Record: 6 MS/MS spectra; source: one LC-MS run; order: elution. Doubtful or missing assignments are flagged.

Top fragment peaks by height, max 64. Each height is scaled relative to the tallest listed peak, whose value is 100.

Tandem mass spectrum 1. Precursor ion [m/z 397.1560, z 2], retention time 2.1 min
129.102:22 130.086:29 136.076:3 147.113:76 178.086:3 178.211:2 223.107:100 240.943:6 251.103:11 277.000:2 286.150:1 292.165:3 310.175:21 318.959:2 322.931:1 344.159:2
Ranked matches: no peptide assigned
Precursor neutral mass: 792.297 Da

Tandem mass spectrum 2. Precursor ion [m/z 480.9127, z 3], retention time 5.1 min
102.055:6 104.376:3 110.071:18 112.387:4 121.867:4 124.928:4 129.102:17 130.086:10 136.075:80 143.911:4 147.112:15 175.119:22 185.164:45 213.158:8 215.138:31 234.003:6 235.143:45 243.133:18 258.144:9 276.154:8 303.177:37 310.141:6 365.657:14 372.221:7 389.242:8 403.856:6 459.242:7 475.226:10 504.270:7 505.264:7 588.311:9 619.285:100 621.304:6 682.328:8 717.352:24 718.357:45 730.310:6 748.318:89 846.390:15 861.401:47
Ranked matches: unknown
Precursor neutral mass: 1439.716 Da

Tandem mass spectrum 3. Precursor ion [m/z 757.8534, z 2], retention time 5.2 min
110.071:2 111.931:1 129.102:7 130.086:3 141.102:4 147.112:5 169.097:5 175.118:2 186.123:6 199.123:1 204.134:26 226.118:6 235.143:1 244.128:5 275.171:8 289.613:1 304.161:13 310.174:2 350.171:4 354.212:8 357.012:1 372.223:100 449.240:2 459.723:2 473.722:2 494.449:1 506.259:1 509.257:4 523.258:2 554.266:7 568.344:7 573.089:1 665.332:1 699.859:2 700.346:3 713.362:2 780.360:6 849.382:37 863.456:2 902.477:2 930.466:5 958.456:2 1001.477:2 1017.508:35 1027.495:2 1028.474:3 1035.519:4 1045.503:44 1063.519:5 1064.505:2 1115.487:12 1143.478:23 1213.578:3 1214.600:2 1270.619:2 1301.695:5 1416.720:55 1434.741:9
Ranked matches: unknown
Precursor neutral mass: 1513.692 Da

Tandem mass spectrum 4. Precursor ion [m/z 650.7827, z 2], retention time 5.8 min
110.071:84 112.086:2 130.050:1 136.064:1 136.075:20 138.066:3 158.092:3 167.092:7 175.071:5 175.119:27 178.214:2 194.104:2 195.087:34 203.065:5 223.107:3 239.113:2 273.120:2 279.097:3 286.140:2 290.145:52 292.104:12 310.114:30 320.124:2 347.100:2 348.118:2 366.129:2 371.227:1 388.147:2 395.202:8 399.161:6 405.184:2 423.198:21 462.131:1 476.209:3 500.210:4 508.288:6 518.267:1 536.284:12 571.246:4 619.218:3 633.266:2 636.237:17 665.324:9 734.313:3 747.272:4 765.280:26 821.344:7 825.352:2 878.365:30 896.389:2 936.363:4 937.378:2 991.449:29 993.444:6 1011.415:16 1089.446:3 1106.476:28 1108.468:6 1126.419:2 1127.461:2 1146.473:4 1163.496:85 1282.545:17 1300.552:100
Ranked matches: no reliable match
Precursor neutral mass: 1299.551 Da

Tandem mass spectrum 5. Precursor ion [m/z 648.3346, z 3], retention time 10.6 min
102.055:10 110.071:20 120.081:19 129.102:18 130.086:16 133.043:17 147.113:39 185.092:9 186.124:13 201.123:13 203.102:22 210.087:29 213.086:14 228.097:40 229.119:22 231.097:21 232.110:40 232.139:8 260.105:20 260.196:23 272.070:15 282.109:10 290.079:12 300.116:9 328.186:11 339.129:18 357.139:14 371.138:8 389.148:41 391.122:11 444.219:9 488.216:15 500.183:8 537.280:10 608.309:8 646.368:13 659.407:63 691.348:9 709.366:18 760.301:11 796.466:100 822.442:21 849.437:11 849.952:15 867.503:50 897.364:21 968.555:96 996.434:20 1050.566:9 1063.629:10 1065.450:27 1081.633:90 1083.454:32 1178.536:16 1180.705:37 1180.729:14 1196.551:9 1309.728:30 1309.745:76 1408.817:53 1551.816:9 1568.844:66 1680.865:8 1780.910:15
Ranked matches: {"GSTEC[Carbamidomethyl]VEVLTAHGASALIK": "99%"}
Elemental formula: C82H139N23O29S; Share of listed intensity explained: 73%; Bonds covered: 11 of 18; Precursor neutral mass: 1941.982 Da; Stretches of unproven order: G1-E4, G13-L17
Fragment ions:
102.055 10 imm. E
110.071 20 imm. H
120.081 19 unknown
129.102 18 y_1-H2O
130.086 16 y_1-NH3
133.043 17 imm. C(cam)
147.113 39 y_1
185.092 9 unknown
186.124 13 unknown
201.123 13 internal-VE-CO
203.102 22 internal-TE-CO
210.087 29 unknown
213.086 14 internal-TE-H2O
228.097 40 b_3-H2O
229.119 22 internal-VE
231.097 21 internal-TE
232.110 40 internal-C[Carbamidomethyl]V-CO
232.139 8 unknown
260.105 20 internal-C[Carbamidomethyl]V
260.196 23 y_2
272.070 15 internal-EC[Carbamidomethyl]-H2O
282.109 10 unknown
290.079 12 internal-EC[Carbamidomethyl]
300.116 9 unknown
328.186 11 internal-VEV
339.129 18 unknown
357.139 14 b_4-H2O
371.138 8 internal-EC[Carbamidomethyl]V-H2O
389.148 41 internal-EC[Carbamidomethyl]V
391.122 11 unknown
444.219 9 unknown
488.216 15 internal-C[Carbamidomethyl]VEV
500.183 8 unknown
537.280 10 unknown
608.309 8 unknown
646.368 13 y_13-H2O(2+)
659.407 63 y_7
691.348 9 unknown
709.366 18 unknown
760.301 11 unknown
796.466 100 y_8
822.442 21 unknown
849.437 11 unknown
849.952 15 unknown
867.503 50 y_9
897.364 21 unknown
968.555 96 y_10
996.434 20 unknown
1050.566 9 unknown
1063.629 10 y_11-H2O
1065.450 27 unknown
1081.633 90 y_11
1083.454 32 unknown
1178.536 16 unknown
1180.705 37 y_12
1180.729 14 unknown
1196.551 9 unknown
1309.728 30 unknown
1309.745 76 y_13
1408.817 53 y_14
1551.816 9 y_15-NH3
1568.844 66 y_15
1680.865 8 y_16-NH3
1780.910 15 y_17-H2O

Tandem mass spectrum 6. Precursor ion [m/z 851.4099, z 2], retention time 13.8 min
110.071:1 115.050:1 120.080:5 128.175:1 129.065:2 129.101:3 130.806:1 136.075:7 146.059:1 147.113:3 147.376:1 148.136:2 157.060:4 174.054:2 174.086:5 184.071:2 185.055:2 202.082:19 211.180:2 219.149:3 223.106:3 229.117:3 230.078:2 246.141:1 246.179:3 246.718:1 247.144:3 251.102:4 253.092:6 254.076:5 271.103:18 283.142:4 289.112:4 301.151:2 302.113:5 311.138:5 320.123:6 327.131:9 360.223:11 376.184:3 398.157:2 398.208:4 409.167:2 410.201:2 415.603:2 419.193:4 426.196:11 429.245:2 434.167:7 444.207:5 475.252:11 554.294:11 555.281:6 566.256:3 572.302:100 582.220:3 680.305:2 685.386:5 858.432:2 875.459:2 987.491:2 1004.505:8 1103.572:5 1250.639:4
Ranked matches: unassigned
Precursor neutral mass: 1700.805 Da

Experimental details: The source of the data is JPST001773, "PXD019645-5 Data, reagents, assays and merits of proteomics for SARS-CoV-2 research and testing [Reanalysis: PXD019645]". Deep-scale proteomes of cell line models used in SARS-CoV-2 research (Calu-3, Caco-2, ACE2-transfected A549, Vero E6) and proteome changes upon viral infection of Vero E6 cells, reanalysed here. The protease used was trypsin. The spectra were recorded on Orbitrap Fusion Lumos.